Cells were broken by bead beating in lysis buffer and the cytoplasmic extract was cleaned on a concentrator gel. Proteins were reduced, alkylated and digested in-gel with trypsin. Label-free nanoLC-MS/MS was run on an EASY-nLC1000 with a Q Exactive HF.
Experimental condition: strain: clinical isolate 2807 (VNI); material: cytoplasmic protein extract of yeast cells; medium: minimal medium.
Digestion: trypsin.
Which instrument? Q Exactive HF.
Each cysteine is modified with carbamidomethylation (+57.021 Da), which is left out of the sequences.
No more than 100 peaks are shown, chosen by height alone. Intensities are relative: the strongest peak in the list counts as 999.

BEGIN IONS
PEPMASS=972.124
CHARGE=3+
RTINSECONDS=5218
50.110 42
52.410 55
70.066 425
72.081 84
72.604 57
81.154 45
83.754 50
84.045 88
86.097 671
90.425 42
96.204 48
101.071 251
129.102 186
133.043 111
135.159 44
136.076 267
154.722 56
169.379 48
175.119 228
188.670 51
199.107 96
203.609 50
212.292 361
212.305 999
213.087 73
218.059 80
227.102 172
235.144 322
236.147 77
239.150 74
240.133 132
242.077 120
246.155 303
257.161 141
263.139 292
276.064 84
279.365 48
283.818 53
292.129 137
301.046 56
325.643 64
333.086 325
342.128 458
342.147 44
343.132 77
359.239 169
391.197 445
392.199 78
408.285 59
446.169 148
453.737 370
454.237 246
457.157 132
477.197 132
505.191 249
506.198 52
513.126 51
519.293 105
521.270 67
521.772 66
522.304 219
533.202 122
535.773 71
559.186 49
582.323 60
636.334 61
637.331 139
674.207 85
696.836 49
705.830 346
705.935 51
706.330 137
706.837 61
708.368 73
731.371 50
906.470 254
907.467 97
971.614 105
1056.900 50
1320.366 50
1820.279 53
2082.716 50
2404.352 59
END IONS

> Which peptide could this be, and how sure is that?
- VYQKPDQISIGCDPEDYPTADYIAR (prob. 0.99)

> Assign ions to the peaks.
- imm. P, 70.066
- imm. V, 72.081
- imm. E-H2O, 84.045
- imm. L/I, 86.097
- imm. Q, 101.071
- imm. C(cam), 133.043
- imm. Y, 136.076
- y1, 175.119
- int. PT, 199.107
- int. PD, 213.087
- int. GC, 218.059
- int. PE, 227.102
- a2, 235.144
- a2 M+1, 236.147
- y2, 246.155
- int. QK, 257.161
- b2, 263.139
- int. CD, 276.064
- int. YQ, 292.129
- int. GCD, 333.086
- int. DPE, 342.128
- int. DPE M+1, 343.132
- y3, 359.239
- b3, 391.197
- b3 M+1, 392.199
- int. IGCD, 446.169
- y8++, 453.737
- y8++ M+1, 454.237
- int. DPED, 457.157
- int. DYPT, 477.197
- int. PEDY, 505.191
- int. PEDY M+1, 506.198
- b4, 519.293
- b9-H2O++, 521.270
- b9-H2O++ M+1, 521.772
- y4, 522.304
- y5, 637.331
- y12++, 705.830
- y12++ M+1, 706.330
- y12++ M+2, 706.837
- y6, 708.368
- b6, 731.371
- y8, 906.470
- y8 M+1, 907.467

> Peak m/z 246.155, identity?
m/z: 246.155 | Ion: y2 | Description: the last 2 residues (AR), charge 1+

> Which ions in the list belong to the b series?
b2, b3, b4 and b6.

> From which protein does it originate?
Glucosidase (CNAG_00897, J9VLU5), residues 569 to 593.

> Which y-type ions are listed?
y1, y2, y3, y4, y5, y6, y8 and y12.